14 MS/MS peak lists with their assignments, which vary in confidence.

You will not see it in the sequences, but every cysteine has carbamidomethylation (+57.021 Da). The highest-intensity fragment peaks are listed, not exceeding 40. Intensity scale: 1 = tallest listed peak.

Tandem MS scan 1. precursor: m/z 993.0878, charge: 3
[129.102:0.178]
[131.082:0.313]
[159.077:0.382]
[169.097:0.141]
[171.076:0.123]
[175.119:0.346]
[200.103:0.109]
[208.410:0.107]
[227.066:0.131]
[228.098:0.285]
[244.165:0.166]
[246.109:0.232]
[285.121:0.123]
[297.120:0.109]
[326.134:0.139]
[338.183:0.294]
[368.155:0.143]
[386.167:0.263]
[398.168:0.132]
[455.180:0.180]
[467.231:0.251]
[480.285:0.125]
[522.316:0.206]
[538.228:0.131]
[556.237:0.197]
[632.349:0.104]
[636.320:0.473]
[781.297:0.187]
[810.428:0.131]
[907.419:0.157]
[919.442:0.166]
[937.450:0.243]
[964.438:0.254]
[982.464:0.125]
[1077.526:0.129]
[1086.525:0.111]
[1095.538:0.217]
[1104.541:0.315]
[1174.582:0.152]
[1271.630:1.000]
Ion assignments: 175.119: y1 +R, 338.183: y2 +Y, 467.231: y3 +E, 907.419: y7, 964.438: y8 +G, 1077.526: y9 +L, 1174.582: y10 +P, 1271.630: y11 +P, 636.320: y11++, 159.077: b2 +SA, 246.109: b3 +S, 1104.541: y21-H3PO4++, 228.098: b3-H2O, 285.121: b4-H2O, 386.167: b5-H2O, 131.082: a2, 169.097: internal-PA
Peptide call: SASGTST(ph)PNS(ph)GSSRPATPPLGPVEDEYR (very low, 20%); or SASGTST(ph)PNSGSS(ph)RPATPPLGPVEDEYR (very low, 15%); or SASGTST(ph)PNSGS(ph)SRPATPPLGPVEDEYR (very low, 15%); or SASGTST(ph)PNSGSSRPAT(ph)PPLGPVEDEYR (very low, 10%); or other (low, 40%)
The peaks do not settle the modification site.

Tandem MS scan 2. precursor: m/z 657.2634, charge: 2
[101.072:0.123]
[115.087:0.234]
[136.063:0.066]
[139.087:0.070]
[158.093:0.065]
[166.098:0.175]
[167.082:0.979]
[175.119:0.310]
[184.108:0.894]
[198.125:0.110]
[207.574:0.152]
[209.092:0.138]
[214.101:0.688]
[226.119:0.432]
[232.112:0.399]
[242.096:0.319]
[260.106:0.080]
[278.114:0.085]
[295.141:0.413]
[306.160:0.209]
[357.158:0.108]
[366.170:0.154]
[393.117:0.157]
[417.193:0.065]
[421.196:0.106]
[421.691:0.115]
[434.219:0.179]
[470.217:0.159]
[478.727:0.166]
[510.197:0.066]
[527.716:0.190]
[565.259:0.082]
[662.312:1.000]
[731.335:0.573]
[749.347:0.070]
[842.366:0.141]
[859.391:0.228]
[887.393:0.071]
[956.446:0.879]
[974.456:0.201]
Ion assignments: 175.119: y1 +R, 306.160: y2 +M, 434.219: y3 +Q, 565.259: y4 +M, 662.312: y5 +P, 527.716: y8++ +PQS(ph), 260.106: b2 +QM, 357.158: b3 +P, 158.093: y1-NH3, 417.193: y3-NH3, 731.335: y6-H3PO4, 366.170: y6-H3PO4++, 859.391: y7-H3PO4, 956.446: y8-H3PO4, 478.727: y8-H3PO4++, 242.096: b2-H2O, 101.072: a1, 232.112: a2, 198.125: internal-PQ-CO, 226.119: internal-PQ, 393.117: internal-PQS(ph)
Peptide call: QMPQS(ph)PMQMR (very high, 99%)
Modified residues: phosphorylation on S5
Precursor error: -0.4 ppm
Cleavages seen: 7 of 9

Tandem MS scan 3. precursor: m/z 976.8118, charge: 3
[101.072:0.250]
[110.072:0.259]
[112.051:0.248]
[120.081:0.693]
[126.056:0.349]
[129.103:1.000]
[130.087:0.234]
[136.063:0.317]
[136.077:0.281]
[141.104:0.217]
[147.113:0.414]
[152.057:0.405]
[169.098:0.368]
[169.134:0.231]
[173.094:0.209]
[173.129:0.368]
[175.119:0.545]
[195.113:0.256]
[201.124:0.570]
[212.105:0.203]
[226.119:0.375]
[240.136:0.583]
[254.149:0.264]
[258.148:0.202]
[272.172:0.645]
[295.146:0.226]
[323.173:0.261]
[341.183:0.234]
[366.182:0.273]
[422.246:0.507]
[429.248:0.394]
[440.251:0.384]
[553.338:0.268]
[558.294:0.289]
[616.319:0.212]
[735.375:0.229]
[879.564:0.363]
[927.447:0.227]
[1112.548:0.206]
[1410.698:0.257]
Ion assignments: 147.113: y1 +K, 429.248: y4 +GPQ, 1410.698: y14, 201.124: b2 +SL, 129.103: y1-H2O, 130.087: y1-NH3, 258.148: y2-NH3, 440.251: b5-H2O, 553.338: b6-H2O, 173.129: a2, 212.105: internal-PGG, 101.072: imm(Q), 110.072: imm(H)
Peptide call: SLVGTLPPPPGTS(ph)PHPGGGTQDLQQGPQK (very low, 35%); or SLVGT(ph)LPPPPGTSPHPGGGTQDLQQGPQK (very low, 20%); or other (low, 45%)
The peaks do not settle the modification site.

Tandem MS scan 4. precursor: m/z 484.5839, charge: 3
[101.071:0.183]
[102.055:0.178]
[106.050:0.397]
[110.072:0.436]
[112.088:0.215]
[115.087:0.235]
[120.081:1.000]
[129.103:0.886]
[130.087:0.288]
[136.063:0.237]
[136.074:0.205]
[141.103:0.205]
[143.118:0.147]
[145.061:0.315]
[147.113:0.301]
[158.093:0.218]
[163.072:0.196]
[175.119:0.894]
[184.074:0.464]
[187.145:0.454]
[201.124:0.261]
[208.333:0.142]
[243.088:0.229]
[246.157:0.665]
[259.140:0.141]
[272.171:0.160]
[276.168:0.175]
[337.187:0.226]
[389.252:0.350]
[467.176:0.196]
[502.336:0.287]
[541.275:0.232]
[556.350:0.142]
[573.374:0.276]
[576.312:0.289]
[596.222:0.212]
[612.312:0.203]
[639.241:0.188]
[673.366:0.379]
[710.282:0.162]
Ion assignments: 175.119: y1 +R, 276.168: y2 +T, 389.252: y3 +L, 502.336: y4 +I, 573.374: y5 +A, 158.093: y1-NH3, 259.140: y2-NH3, 556.350: y5-NH3, 112.088: imm(R-NH3)
Peptide call: GRT(ph)PGTGTAAILTR (moderate, 70%); or GRTPGTGT(ph)AAILTR (very low, 10%); or GRTPGT(ph)GTAAILTR (very low, 5%)
The peaks do not settle the modification site.

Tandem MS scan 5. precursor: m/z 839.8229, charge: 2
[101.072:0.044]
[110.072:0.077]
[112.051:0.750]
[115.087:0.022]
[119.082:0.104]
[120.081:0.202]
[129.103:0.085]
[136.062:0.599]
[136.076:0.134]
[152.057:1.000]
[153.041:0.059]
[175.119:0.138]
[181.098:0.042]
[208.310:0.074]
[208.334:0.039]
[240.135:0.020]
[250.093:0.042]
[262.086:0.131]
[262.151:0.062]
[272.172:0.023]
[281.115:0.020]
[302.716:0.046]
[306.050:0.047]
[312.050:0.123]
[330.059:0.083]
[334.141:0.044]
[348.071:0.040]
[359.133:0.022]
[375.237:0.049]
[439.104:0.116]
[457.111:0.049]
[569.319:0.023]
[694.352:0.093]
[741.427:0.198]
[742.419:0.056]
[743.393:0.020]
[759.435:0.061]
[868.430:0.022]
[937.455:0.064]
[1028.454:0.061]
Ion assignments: 175.119: y1 +R, 262.151: y2 +S, 375.237: y3 +I, 569.319: y5 +GH, 262.086: b2 +TC, 868.430: y8-H3PO4, 1028.454: y9-H3PO4, 101.072: imm(Q), 110.072: imm(H), 136.076: imm(Y)
Peptide call: TCYQCS(ph)ETGHISR (low, 55%); or TCYQCSET(ph)GHISR (very low, 30%)
The peaks do not settle the modification site.

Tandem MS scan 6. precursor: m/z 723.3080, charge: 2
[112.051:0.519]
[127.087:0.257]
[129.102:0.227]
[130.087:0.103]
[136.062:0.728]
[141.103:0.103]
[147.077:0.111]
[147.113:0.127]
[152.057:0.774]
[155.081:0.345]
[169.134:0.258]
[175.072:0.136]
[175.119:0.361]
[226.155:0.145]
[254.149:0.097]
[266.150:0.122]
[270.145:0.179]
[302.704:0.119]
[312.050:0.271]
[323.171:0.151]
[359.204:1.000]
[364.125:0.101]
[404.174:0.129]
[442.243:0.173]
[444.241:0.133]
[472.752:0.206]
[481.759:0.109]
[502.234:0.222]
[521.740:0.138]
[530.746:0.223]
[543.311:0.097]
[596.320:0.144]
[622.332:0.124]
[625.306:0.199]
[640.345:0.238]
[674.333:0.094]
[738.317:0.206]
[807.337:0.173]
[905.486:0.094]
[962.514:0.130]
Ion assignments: 175.119: y1 +R, 359.204: y3 +PS, 738.317: y6 +PTT(ph), 175.072: b2 +SS, 442.243: y4-H3PO4, 640.345: y6-H3PO4, 807.337: y7-H3PO4, 404.174: y7-H3PO4++, 502.234: y9-H3PO4++, 530.746: y10-H3PO4++, 270.145: b3-H2O, 147.077: a2, 254.149: internal-GPV, 364.125: internal-PVS(ph)
Peptide call: SSIGPVS(ph)PTT(ph)PSR (high, 95%)
Modified residues: phosphorylation on S7 and phosphorylation on T10
Precursor error: +1.0 ppm
Cleavages seen: 4 of 12

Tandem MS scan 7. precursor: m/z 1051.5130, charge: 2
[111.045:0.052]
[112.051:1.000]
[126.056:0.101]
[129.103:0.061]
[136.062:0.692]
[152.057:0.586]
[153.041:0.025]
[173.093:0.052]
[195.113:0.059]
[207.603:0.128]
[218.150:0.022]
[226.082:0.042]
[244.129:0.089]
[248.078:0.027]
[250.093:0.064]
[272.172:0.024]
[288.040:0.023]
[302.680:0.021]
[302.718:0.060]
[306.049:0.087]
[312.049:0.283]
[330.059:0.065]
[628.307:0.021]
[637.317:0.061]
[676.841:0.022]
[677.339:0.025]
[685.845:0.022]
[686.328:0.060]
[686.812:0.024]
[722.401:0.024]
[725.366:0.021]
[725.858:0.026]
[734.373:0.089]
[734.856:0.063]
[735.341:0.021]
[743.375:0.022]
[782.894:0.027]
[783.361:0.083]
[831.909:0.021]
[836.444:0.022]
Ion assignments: 272.172: y2 +PR, 722.401: y7, 836.444: y8 +N, 783.361: y15++, 173.093: b2 +TA, 244.129: b3 +A, 637.317: y13-H3PO4++, 685.845: y14-H3PO4++, 734.373: y15-H3PO4++, 782.894: y16-H3PO4++
Peptide call: TAAVPPPPPPSSS(ph)NPNAPAPR (low, 45%); or TAAVPPPPPPSS(ph)SNPNAPAPR (very low, 25%); or TAAVPPPPPPS(ph)SSNPNAPAPR (very low, 15%)
The peaks do not settle the modification site.

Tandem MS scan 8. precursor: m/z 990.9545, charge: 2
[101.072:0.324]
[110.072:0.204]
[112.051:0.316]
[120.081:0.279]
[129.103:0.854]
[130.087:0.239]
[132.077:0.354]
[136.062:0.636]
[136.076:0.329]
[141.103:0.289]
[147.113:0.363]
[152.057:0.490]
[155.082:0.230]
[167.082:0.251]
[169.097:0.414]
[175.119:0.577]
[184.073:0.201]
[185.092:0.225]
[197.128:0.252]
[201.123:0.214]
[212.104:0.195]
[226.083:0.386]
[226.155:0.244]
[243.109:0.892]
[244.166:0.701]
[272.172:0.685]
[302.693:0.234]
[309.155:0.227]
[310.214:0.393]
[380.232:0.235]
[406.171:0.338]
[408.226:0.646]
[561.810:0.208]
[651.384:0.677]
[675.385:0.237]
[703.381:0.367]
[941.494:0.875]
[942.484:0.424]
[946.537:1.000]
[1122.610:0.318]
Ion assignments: 147.113: y1 +K, 244.166: y2 +P, 651.384: y7, 946.537: y10 +PPT, 243.109: b2 +NQ, 406.171: b3 +Y, 129.103: y1-H2O, 130.087: y1-NH3, 226.155: y2-H2O, 226.083: b2-NH3, 212.104: internal-GPG, 309.155: internal-PGPG, 408.226: internal-PGPGV, 101.072: imm(Q), 120.081: imm(F), 136.076: imm(Y)
Peptide call: NQYTFDS(ph)VPPTPGPGVPK (low, 45%); or NQYT(ph)FDSVPPTPGPGVPK (low, 40%)
The peaks do not settle the modification site.

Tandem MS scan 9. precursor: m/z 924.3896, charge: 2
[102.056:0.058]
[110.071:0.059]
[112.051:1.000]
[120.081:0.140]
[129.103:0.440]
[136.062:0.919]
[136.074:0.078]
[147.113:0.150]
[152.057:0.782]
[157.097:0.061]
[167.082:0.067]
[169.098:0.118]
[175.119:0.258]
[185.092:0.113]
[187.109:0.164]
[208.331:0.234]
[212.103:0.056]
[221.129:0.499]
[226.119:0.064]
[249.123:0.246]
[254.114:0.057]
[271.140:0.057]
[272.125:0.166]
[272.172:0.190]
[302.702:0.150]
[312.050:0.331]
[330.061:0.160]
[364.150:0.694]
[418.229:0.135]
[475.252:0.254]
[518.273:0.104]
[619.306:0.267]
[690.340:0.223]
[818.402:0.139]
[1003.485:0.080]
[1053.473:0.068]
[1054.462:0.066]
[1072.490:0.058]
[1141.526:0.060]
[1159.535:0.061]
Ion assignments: 147.113: y1 +K, 418.229: y4 +PSS, 475.252: y5 +G, 619.306: y7 +GS, 690.340: y8 +A, 818.402: y10 +GA, 1003.485: y12 +AN, 249.123: b2 +TF, 364.150: b3 +D, 129.103: y1-H2O, 1072.490: y13-H3PO4, 1159.535: y14-H3PO4, 221.129: a2, 272.125: internal-DVG, 120.081: imm(F)
Peptide call: TFDVGASS(ph)ANGAAGSGPSSK (moderate, 70%); or TFDVGAS(ph)SANGAAGSGPSSK (very low, 30%)
The peaks do not settle the modification site.

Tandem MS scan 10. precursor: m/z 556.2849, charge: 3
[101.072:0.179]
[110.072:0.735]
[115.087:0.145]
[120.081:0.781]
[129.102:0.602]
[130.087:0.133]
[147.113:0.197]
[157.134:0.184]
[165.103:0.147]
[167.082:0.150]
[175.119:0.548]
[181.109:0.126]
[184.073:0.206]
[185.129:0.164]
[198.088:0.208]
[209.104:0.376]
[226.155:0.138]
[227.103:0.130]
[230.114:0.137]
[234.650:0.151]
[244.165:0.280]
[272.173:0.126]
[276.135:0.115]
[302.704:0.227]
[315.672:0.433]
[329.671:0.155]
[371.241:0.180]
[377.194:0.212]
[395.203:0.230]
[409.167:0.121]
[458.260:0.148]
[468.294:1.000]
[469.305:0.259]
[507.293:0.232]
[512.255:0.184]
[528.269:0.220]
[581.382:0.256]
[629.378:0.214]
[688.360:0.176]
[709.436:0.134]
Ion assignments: 175.119: y1 +R, 371.241: y3 +PV, 468.294: y4 +P, 234.650: y4++, 581.382: y5 +L, 709.436: y6 +Q, 209.104: b2 +HA, 395.203: b4 +SV, 377.194: b4-H2O, 329.671: b7-H3PO4++, 181.109: a2, 101.072: imm(Q), 110.072: imm(H)
Peptide call: HASVPS(ph)PTTQLPPVR (moderate, 70%); or HASVPSPT(ph)TQLPPVR (very low, 10%); or HASVPSPTT(ph)QLPPVR (very low, 5%)
The peaks do not settle the modification site.

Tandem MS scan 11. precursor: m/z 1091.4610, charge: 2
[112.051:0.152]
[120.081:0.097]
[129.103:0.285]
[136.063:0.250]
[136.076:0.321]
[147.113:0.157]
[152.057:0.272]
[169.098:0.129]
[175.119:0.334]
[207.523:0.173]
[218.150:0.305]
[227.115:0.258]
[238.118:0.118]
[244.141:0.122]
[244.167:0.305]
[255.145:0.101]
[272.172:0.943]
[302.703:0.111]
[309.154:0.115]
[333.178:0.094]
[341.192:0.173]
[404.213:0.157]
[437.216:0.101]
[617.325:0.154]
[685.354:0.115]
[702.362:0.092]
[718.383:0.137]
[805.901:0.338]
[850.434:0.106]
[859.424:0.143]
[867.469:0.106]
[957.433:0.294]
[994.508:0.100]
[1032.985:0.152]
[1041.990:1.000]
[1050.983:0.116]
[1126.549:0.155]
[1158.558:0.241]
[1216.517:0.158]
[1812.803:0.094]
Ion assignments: 147.113: y1 +K, 244.167: y2 +P, 685.354: y7, 859.424: y9 +SS, 805.901: y16++, 129.103: y1-H2O
Peptide call: S(ph)MSADPPTIDEVSSPSADAPK (moderate, 75%); or SMS(ph)ADPPTIDEVSSPSADAPK (very low, 15%)
The peaks do not settle the modification site.

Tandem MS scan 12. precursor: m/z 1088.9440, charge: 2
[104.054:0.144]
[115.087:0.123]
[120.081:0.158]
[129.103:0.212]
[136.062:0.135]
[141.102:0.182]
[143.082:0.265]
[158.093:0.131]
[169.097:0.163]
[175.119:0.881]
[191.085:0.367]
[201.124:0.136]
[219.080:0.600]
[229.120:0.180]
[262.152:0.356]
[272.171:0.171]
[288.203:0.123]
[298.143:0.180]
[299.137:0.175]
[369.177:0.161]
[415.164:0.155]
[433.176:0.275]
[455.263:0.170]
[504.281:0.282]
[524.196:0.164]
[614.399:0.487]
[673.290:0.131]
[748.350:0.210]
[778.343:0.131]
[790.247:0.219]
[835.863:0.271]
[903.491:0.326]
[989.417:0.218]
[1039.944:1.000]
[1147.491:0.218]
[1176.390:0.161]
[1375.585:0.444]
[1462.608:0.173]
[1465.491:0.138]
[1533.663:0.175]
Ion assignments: 175.119: y1 +R, 262.152: y2 +S, 504.281: y4 +LE, 748.350: y6 +ED, 219.080: b2 +SM, 433.176: b4 +VD, 158.093: y1-NH3, 989.417: y9-H3PO4, 1375.585: y13-H3PO4, 1462.608: y14-H3PO4, 1533.663: y15-H3PO4, 415.164: b4-H2O, 191.085: a2, 1039.944: parent-H3PO4++, 201.124: internal-DL-CO, 229.120: internal-DL, 104.054: imm(M)
Peptide call: SMVDLASPMSAGS(ph)DEDLESR (high, 95%)
Modified residues: phosphorylation on S13
Precursor error: +1.5 ppm
Cleavages seen: 6 of 19

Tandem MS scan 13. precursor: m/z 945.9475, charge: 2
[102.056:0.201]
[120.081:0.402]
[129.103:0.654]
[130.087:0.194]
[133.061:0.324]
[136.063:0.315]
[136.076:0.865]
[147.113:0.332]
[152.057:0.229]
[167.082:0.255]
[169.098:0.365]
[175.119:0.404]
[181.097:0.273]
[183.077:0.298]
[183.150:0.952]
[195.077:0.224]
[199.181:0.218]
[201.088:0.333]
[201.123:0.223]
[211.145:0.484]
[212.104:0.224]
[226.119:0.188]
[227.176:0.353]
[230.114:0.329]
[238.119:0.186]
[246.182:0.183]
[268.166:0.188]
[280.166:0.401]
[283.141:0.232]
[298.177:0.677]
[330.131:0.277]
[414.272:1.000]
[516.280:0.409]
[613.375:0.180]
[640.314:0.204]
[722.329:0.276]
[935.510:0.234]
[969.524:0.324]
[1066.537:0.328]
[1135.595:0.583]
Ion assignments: 147.113: y1 +K, 246.182: y2 +V, 414.272: y4 +PA, 969.524: y9, 230.114: b3 +AGT, 129.103: y1-H2O, 130.087: y1-NH3, 1135.595: y11-H3PO4, 212.104: b3-H2O, 640.314: b7-H2O, 268.166: internal-PAV, 280.166: internal-PIS-H2O, 298.177: internal-PIS
Peptide call: AGTPISMPS(ph)PMQAQPAVK (moderate, 65%); or AGTPIS(ph)MPSPMQAQPAVK (very low, 25%)
The peaks do not settle the modification site.

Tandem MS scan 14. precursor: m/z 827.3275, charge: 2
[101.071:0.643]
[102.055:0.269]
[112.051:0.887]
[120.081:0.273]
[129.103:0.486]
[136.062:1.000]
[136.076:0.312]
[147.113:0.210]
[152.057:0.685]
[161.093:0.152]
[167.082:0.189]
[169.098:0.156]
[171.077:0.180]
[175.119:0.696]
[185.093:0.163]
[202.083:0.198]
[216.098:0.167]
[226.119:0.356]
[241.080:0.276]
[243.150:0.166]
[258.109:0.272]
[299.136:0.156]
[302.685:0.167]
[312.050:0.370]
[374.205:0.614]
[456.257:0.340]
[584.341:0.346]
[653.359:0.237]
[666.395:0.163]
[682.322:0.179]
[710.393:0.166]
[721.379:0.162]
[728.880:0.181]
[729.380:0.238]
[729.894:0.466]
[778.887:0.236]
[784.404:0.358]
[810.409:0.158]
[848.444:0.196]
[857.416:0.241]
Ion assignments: 147.113: y1 +K, 682.322: y6, 129.103: y1-H2O, 374.205: y4-H3PO4, 584.341: y6-H3PO4, 171.077: b2-H2O, 299.136: b3-H2O, 161.093: a2, 101.071: imm(Q), 102.055: imm(E)
Peptide call: TSQEEVMS(ph)PIGS(ph)TK (very low, 20%); or TS(ph)QEEVMSPIGS(ph)TK (very low, 15%); or TSQEEVMS(ph)PIGST(ph)K (very low, 10%); or T(ph)SQEEVMSPIGS(ph)TK (very low, 5%); or other (low, 50%)
The peaks do not settle the modification site.

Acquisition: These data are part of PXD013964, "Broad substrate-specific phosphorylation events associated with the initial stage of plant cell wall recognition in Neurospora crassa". This sample is of Neurospora crassa origin. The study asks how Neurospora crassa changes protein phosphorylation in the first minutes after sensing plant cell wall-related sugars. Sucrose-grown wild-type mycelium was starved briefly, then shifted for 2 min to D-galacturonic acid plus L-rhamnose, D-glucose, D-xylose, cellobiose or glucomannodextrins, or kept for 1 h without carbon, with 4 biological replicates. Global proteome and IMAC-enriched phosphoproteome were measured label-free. Protein digestion was performed with trypsin. What were the spectra measured on? Q Exactive.